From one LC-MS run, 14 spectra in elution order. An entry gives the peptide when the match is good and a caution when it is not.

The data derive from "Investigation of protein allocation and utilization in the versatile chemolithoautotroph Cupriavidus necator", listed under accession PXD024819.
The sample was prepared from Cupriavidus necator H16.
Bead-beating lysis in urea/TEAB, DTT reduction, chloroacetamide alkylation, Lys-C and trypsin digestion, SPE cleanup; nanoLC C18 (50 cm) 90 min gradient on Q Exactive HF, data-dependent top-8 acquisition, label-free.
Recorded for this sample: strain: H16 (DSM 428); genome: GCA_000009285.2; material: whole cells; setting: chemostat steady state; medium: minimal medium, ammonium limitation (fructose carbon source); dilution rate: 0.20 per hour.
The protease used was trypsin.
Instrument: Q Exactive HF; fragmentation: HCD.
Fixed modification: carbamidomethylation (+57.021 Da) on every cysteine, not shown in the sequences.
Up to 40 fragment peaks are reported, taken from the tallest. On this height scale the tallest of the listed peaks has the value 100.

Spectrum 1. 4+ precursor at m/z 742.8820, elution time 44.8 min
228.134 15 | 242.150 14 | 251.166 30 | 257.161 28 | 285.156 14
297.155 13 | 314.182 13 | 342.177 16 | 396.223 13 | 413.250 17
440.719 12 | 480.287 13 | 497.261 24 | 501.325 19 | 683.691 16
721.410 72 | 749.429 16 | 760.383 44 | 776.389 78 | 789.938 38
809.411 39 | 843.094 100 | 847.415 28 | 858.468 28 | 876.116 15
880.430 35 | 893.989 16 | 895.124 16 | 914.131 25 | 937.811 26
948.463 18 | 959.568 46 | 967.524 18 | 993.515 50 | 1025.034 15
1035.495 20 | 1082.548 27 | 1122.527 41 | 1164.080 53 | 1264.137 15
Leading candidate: GVAGGVTVYDDFAHHPTAIQTTLDGLRR with an M+1 precursor (70%); or GVAGGVTVYDDFAHHPTAVQTTLEGLRR with an M+1 precursor (25%)
Measured neutral mass: 2967.499 Da (M+1 peak)
Peak assignments for the first candidate: {"501.33": "y4", "251.17": "y4²⁺", "721.41": "y13²⁺", "789.94": "y14²⁺", "858.47": "y15²⁺", "893.99": "y16²⁺", "967.52": "y17²⁺", "1025.03": "y18²⁺", "683.69": "y18³⁺", "1082.55": "y19²⁺", "1164.08": "y20²⁺", "776.39": "y20³⁺", "809.41": "y21³⁺", "1264.14": "y22²⁺", "843.09": "y22³⁺", "876.12": "y23³⁺", "895.12": "y24³⁺", "914.13": "y25³⁺", "937.81": "y26³⁺", "228.13": "b3", "285.16": "b4", "342.18": "b5", "257.16": "a4", "314.18": "a5", "242.15": "int IQ"}

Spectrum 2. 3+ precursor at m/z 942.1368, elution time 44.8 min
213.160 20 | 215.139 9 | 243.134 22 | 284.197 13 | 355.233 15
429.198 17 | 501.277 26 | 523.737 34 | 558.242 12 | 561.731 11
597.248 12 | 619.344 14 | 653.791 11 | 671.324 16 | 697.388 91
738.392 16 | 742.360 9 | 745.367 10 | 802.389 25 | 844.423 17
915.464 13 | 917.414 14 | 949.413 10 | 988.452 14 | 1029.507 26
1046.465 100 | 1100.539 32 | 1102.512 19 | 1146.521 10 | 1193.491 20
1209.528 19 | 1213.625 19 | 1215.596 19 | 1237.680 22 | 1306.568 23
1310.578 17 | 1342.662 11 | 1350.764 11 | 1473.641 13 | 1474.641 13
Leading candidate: IVAALSDKPNVEIYTYPGCMHAFAR with an M+1 precursor (90%)
Explained intensity: 36%
Species: Cupriavidus necator
Measured neutral mass: 2823.389 Da (M+1 peak)
Peak assignments: {"949.41": "y8", "1046.47": "y9", "523.74": "y9²⁺", "1209.53": "y10", "1310.58": "y11", "1473.64": "y12", "213.16": "b2", "284.20": "b3", "355.23": "b4", "1237.68": "b12", "619.34": "b12²⁺", "1350.76": "b13", "1474.64": "y12+i"}

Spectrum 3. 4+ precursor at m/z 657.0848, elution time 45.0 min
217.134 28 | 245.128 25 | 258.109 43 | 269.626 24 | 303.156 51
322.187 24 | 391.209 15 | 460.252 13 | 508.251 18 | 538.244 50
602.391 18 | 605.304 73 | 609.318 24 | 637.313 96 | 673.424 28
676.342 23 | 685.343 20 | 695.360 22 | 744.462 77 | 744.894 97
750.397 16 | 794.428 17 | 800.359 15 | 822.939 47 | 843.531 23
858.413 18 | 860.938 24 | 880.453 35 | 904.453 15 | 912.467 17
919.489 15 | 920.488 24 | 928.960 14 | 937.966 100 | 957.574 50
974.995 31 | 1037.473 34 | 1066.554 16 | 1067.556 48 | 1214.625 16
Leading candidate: RYAM(+15.99)VIDDGVVTRLDVEAPGEFR with an M+1 precursor (99%)
Explained intensity: 63%
Species: Cupriavidus necator
Measured neutral mass: 2624.310 Da (M+1 peak)
Peak assignments: {"322.19": "y2", "508.25": "y4", "605.30": "y5", "303.16": "y5²⁺", "676.34": "y6", "904.45": "y8", "695.36": "y12²⁺", "744.89": "y13²⁺", "794.43": "y14²⁺", "822.94": "y15²⁺", "880.45": "y16²⁺", "937.97": "y17²⁺", "391.21": "b3", "538.24": "b4", "269.63": "b4²⁺", "637.31": "b5", "750.40": "b6", "1037.47": "b9", "860.94": "b15²⁺", "975.00": "b17²⁺", "928.96": "y17-H2O²⁺", "609.32": "a5"}

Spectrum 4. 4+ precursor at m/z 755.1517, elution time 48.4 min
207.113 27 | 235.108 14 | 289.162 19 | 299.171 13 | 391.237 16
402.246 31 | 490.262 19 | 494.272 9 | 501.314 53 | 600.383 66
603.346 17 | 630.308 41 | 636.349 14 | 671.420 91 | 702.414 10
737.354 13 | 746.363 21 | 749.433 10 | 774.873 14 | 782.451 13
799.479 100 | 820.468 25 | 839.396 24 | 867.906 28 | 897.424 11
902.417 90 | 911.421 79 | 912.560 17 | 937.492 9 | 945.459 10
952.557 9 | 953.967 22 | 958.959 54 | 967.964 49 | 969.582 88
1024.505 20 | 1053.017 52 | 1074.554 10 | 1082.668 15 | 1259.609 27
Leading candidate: VSIGHQAMLHGCTVGEGSLIGIQAVVLNR with an M+1 precursor (99%)
Explained intensity: 79%
Species: Cupriavidus necator
Measured neutral mass: 3016.578 Da (M+1 peak)
Peak assignments: {"289.16": "y2", "402.25": "y3", "501.31": "y4", "600.38": "y5", "671.42": "y6", "799.48": "y7", "912.56": "y8", "969.58": "y9", "1082.67": "y10", "494.27": "b5", "937.49": "b9", "1074.55": "b10", "746.36": "b14²⁺", "774.87": "b15²⁺", "839.40": "b16²⁺", "867.91": "b17²⁺", "911.42": "b18²⁺", "967.96": "b19²⁺", "1024.51": "b20²⁺", "1053.02": "b21²⁺", "782.45": "y7-NH3", "952.56": "y9-NH3", "737.35": "b14-H2O²⁺", "902.42": "b18-H2O²⁺", "958.96": "b19-H2O²⁺", "299.17": "int GIQ"}

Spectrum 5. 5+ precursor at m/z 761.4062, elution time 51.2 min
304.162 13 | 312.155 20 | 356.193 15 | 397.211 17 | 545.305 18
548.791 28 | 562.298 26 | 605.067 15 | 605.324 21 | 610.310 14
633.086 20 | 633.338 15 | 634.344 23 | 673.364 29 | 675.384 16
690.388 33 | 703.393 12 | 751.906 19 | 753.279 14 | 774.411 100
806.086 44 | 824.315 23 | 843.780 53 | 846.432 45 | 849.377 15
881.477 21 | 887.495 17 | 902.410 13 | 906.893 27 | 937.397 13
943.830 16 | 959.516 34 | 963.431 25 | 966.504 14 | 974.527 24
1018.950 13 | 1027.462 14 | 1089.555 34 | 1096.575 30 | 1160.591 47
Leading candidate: RM(+15.99)GVPVHVNIEEIRKPETDAQLIADSITQQLER with an M+1 precursor (90%)
Explained intensity: 42%
Species: Cupriavidus necator
Measured neutral mass: 3801.995 Da (M+1 peak)
Peak assignments: {"304.16": "y2", "545.31": "y4", "673.36": "y5", "774.41": "y6", "887.50": "y7", "974.53": "y8", "1089.56": "y9", "1160.59": "y10", "397.21": "b7²⁺", "806.09": "b21³⁺", "843.78": "b22³⁺", "881.48": "b23³⁺"}

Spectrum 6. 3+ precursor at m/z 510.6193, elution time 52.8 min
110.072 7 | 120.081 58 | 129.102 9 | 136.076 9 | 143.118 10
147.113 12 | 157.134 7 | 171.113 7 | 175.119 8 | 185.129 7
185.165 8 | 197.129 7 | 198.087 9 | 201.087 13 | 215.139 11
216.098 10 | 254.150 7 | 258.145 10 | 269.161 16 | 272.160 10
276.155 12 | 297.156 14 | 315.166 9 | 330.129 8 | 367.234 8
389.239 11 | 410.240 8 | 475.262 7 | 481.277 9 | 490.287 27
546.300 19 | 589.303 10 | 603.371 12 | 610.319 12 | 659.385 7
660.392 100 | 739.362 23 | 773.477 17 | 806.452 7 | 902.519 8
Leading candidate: GGTVIAEEIGLTLEK (99%)
Precursor mass error: +0.8 ppm
Explained intensity: 71%
Species: Cupriavidus necator
Measured neutral mass: 1528.836 Da
Peak assignments: {"147.11": "y1", "276.16": "y2", "389.24": "y3", "490.29": "y4", "603.37": "y5", "660.39": "y6", "773.48": "y7", "902.52": "y8", "216.10": "b3", "315.17": "b4", "129.10": "y1-H2O", "258.15": "y2-H2O", "198.09": "b3-H2O", "297.16": "b4-H2O", "410.24": "b5-H2O", "481.28": "b6-H2O", "610.32": "b7-H2O", "739.36": "b8-H2O", "143.12": "int IG-CO", "157.13": "int IA-CO", "171.11": "int IG", "185.13": "int IA", "197.13": "int LT-H2O", "201.09": "int AE", "215.14": "int LT", "254.15": "int GLT-H2O", "272.16": "int GLT", "330.13": "int AEE"}

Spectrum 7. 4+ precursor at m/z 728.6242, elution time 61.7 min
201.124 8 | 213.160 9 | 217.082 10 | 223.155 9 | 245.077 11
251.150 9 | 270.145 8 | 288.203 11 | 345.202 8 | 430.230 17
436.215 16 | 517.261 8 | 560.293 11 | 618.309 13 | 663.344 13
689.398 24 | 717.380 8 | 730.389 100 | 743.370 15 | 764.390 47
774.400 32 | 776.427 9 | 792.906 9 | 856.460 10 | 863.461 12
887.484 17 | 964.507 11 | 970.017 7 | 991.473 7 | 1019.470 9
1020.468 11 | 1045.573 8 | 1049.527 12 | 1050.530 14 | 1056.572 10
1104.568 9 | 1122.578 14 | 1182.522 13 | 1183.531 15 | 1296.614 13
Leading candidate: SSLGAVQN(+0.98)RFDSVISNLGTTVTNLSSSR (30%); or SSLGAVQNRFDSVISN(+0.98)LGTTVTNLSSSR (25%)
Measured neutral mass: 2910.468 Da
Peak assignments for the first candidate: {"436.22": "y4", "663.34": "y6", "764.39": "y7", "863.46": "y8", "964.51": "y9", "1122.58": "y11", "1104.57": "y11-H2O", "270.15": "b3-H2O"}

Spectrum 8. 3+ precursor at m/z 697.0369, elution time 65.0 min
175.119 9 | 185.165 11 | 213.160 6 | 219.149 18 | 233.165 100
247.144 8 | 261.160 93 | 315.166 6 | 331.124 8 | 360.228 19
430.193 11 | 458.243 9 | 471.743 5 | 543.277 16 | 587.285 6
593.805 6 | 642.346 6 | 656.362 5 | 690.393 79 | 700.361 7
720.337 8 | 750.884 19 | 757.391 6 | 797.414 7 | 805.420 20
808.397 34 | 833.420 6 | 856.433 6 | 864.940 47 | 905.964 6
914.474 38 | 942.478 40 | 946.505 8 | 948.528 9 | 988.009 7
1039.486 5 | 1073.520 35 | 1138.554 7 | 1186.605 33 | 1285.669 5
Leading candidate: LFVLDTNVLMHDPASLFR with an M+1 precursor (99%)
Explained intensity: 89%
Species: Cupriavidus necator
Measured neutral mass: 2088.089 Da (M+1 peak)
Peak assignments: {"175.12": "y1", "690.39": "y6", "805.42": "y7", "942.48": "y8", "471.74": "y8²⁺", "1073.52": "y9", "1186.61": "y10", "593.81": "y10²⁺", "1285.67": "y11", "700.36": "y12²⁺", "750.88": "y13²⁺", "808.40": "y14²⁺", "864.94": "y15²⁺", "914.47": "y16²⁺", "988.01": "y17²⁺", "261.16": "b2", "360.23": "b3", "642.35": "b11²⁺", "856.43": "y15-NH3²⁺", "905.96": "y16-NH3²⁺", "233.17": "a2", "185.17": "int VL-CO", "213.16": "int VL", "219.15": "int FV-CO", "247.14": "int FV", "315.17": "int TNV", "331.12": "int DTN", "430.19": "int DTNV", "458.24": "int NVLM"}

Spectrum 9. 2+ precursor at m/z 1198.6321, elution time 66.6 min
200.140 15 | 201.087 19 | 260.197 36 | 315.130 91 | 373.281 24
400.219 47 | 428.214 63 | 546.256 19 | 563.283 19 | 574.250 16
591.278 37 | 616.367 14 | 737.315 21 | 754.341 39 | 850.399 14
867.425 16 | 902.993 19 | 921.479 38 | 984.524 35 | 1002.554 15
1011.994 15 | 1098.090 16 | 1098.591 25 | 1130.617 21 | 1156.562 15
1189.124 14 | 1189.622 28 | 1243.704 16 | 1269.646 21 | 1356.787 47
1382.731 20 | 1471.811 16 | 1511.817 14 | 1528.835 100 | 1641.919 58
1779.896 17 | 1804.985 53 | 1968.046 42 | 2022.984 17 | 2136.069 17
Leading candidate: AENIYYIGDLIQRTENELLK with an M+1 precursor (99%)
Explained intensity: 89%
Species: Cupriavidus necator
Measured neutral mass: 2395.250 Da (M+1 peak)
Peak assignments: {"260.20": "y2", "373.28": "y3", "616.37": "y5", "1002.55": "y8", "1130.62": "y9", "1243.70": "y10", "1356.79": "y11", "1471.81": "y12", "1528.84": "y13", "1641.92": "y14", "1804.99": "y15", "902.99": "y15²⁺", "1968.05": "y16", "984.52": "y16²⁺", "1098.09": "y18²⁺", "201.09": "b2", "315.13": "b3", "428.21": "b4", "591.28": "b5", "754.34": "b6", "867.43": "b7", "1779.90": "b15", "2022.98": "b17", "1011.99": "b17²⁺", "2136.07": "b18", "1511.82": "y13-NH3", "574.25": "b5-NH3", "737.32": "b6-NH3", "850.40": "b7-NH3", "400.22": "a4", "563.28": "a5", "1189.12": "precursor-H2O²⁺", "1189.62": "precursor-NH3²⁺", "1098.59": "y18²⁺+i"}

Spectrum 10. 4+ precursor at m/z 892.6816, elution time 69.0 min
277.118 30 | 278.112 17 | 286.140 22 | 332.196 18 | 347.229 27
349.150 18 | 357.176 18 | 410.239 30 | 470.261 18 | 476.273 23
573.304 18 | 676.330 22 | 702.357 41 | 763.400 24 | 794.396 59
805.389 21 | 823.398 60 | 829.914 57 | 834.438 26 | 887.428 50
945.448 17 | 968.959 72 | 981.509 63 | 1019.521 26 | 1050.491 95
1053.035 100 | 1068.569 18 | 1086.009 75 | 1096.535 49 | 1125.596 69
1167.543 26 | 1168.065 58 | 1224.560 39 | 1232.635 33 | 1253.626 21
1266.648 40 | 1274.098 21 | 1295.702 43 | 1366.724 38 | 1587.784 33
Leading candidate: ALFESAGFPVVNYAYYDAPSHGLN(+0.98)FAGMVESLK with an M+2 precursor (90%)
Explained intensity: 74%
Species: Cupriavidus necator
Measured neutral mass: 3566.697 Da (M+2 peak)
Peak assignments: {"347.23": "y3", "476.27": "y4", "763.40": "y7", "834.44": "y8", "981.51": "y9", "1096.54": "y10", "1266.65": "y12", "702.36": "y13²⁺", "1587.78": "y15", "794.40": "y15²⁺", "829.91": "y16²⁺", "887.43": "y17²⁺", "968.96": "y18²⁺", "1050.49": "y19²⁺", "1086.01": "y20²⁺", "1167.54": "y21²⁺", "1224.56": "y22²⁺", "1274.10": "y23²⁺", "332.20": "b3", "676.33": "b7", "823.40": "b8", "1019.52": "b10", "1232.64": "b12", "805.39": "b8-H2O", "277.12": "int FE", "278.11": "int NY", "286.14": "int GLN(+0.98)", "349.15": "int NYA", "410.24": "int PVVN", "573.30": "int PVVNY"}

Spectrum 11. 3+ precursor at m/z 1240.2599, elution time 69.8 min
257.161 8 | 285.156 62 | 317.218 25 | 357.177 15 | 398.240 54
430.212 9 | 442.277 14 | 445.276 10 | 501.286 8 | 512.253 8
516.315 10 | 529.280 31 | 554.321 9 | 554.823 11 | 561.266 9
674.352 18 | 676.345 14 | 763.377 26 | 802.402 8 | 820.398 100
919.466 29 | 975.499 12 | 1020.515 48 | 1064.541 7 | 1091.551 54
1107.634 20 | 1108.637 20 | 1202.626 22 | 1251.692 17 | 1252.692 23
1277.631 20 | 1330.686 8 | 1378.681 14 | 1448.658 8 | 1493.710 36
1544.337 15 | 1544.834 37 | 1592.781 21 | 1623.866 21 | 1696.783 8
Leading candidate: NAVLMPSYVNIGAYVDEGTMVDTWATVGSCAQIGK with an M+1 precursor (99%)
Explained intensity: 73%
Species: Cupriavidus necator
Measured neutral mass: 3717.758 Da (M+1 peak)
Peak assignments: {"317.22": "y3", "445.28": "y4", "516.32": "y5", "676.35": "y6", "763.38": "y7", "820.40": "y8", "919.47": "y9", "1020.52": "y10", "1091.55": "y11", "1277.63": "y12", "1378.68": "y13", "1493.71": "y14", "1592.78": "y15", "285.16": "b3", "398.24": "b4", "529.28": "b5", "975.50": "b9", "1202.63": "b11", "1330.69": "b13", "512.25": "b5-NH3", "257.16": "a3", "501.29": "a5", "561.27": "int PSYVN", "674.35": "int PSYVNI"}

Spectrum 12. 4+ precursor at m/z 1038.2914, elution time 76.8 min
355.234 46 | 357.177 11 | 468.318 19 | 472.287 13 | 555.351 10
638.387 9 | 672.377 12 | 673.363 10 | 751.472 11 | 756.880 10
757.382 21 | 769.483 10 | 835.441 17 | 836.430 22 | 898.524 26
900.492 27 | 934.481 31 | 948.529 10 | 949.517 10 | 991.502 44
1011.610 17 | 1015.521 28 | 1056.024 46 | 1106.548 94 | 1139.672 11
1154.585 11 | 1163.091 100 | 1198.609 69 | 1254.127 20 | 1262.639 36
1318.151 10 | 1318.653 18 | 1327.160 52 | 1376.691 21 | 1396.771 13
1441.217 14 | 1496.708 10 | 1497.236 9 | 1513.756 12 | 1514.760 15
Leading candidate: LLQLSTLELQQEVEQALTENPLLEREN(+0.98)DWIESPLR with an M+2 precursor (90%)
Explained intensity: 84%
Species: Cupriavidus necator
Measured neutral mass: 4149.136 Da (M+2 peak)
Peak assignments: {"472.29": "y4", "900.49": "y7", "1015.52": "y8", "934.48": "y15²⁺", "991.50": "y16²⁺", "1056.02": "y17²⁺", "1106.55": "y18²⁺", "1163.09": "y19²⁺", "1198.61": "y20²⁺", "1262.64": "y21²⁺", "1327.16": "y22²⁺", "1376.69": "y23²⁺", "1441.22": "y24²⁺", "355.23": "b3", "468.32": "b4", "555.35": "b5", "769.48": "b7", "898.52": "b8", "1011.61": "b9", "1139.67": "b10", "1396.77": "b12", "1154.59": "y19-NH3²⁺", "1254.13": "y21-NH3²⁺", "1318.15": "y22-H2O²⁺", "1318.65": "y22-NH3²⁺", "638.39": "b6-H2O", "751.47": "b7-H2O", "357.18": "int QEV"}

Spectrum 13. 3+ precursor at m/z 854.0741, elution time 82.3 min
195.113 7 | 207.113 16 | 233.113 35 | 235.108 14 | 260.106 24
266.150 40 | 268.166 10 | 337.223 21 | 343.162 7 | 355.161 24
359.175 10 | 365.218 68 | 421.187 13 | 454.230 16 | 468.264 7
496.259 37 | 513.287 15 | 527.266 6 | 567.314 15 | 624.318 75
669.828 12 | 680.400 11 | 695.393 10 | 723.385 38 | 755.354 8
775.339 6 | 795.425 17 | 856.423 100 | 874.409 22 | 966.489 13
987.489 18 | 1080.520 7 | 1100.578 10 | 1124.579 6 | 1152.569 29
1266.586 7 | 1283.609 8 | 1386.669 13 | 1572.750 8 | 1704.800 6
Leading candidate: AYWPEQVLLDGNWMPPAVMQVD with an M+1 precursor (90%)
Explained intensity: 71%
Species: Cupriavidus necator
Measured neutral mass: 2559.200 Da (M+1 peak)
Peak assignments: {"233.11": "y2", "856.42": "y8", "235.11": "b2", "421.19": "b3", "775.34": "b6", "874.41": "b7", "987.49": "b8", "1100.58": "b9", "1386.67": "b12", "1572.75": "b13", "343.16": "y3-H2O", "207.11": "a2", "266.15": "int PPA", "268.17": "int PAV", "355.16": "int PEQ", "359.18": "int VMQ", "365.22": "int PPAV", "454.23": "int PEQV", "496.26": "int PPAVM", "527.27": "int PAVMQ", "567.31": "int PEQVL", "624.32": "int PPAVMQ", "680.40": "int PEQVLL"}

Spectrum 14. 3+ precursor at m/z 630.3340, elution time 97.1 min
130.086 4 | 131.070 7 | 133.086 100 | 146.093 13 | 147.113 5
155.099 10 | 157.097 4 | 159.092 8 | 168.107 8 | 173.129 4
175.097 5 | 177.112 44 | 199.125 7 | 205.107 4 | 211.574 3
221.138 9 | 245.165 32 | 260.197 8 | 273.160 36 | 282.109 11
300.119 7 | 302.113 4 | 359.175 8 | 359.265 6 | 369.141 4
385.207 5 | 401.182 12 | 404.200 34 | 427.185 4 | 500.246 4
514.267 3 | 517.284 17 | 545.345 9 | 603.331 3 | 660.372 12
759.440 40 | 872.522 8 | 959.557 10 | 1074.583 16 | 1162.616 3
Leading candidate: (+26.02)-FVMLNPSDSIVDWVLK (90%)
Precursor mass error: -0.2 ppm
Explained intensity: 54%
Species: Cupriavidus necator
Measured neutral mass: 1887.980 Da
Peak assignments: {"147.11": "y1", "260.20": "y2", "359.27": "y3", "545.35": "y4", "660.37": "y5", "759.44": "y6", "872.52": "y7", "959.56": "y8", "1074.58": "y9", "273.16": "b2", "404.20": "b3", "517.28": "b4", "130.09": "y1-NH3", "245.17": "a2", "282.11": "int PSD-H2O", "300.12": "int PSD", "302.11": "int DW", "359.18": "int MLN", "401.18": "int VDW", "514.27": "int IVDW", "159.09": "imm. W"}